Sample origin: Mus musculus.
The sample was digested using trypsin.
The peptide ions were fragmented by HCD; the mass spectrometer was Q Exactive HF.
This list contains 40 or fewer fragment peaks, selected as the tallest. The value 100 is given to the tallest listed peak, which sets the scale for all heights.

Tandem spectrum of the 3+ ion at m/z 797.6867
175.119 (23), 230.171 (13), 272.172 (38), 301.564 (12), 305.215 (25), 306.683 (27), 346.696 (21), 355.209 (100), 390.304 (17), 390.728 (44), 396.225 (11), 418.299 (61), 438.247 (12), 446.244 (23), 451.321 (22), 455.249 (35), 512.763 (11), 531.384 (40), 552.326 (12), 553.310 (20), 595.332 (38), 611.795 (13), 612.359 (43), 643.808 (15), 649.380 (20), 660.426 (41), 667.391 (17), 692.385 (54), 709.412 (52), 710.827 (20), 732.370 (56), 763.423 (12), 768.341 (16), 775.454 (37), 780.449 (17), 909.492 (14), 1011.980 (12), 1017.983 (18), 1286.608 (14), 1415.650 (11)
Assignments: 175.12 y1, 272.17 y2, 612.36 y5, 306.68 y5++, 709.41 y6, 355.21 y6++, 780.45 y7, 390.73 y7++, 909.49 y8, 455.25 y8++, 512.76 y9++, 418.30 b1, 531.38 b2, 660.43 b3, 775.45 b4, 595.33 y5-NH3, 692.39 y6-NH3, 346.70 y6-NH3++, 763.42 y7-NH3, 446.24 y8-H2O++, 611.80 y11-H3PO4++, 390.30 a1, 438.25 internal PPSR, 305.22 intact tag
Putative peptide: (+304.21)-LLEDS(+79.97)ES(+79.97)EDEAPPSRPR
Assignment confidence: near certain, 99%
Competing matches: -
Chemical formula: C87[13C]7H154N24[15N]2O42P2
Calculated monoisotopic mass: 2390.0365 Da
Bond coverage: 11 of 16
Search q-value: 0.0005
Protein match: Splicing factor YJU2 (Yju2, Q9D6J3)
Location: 207-223
Precursor neutral mass: 2390.038 Da
Order taken from the database: S5-E8, P13-R15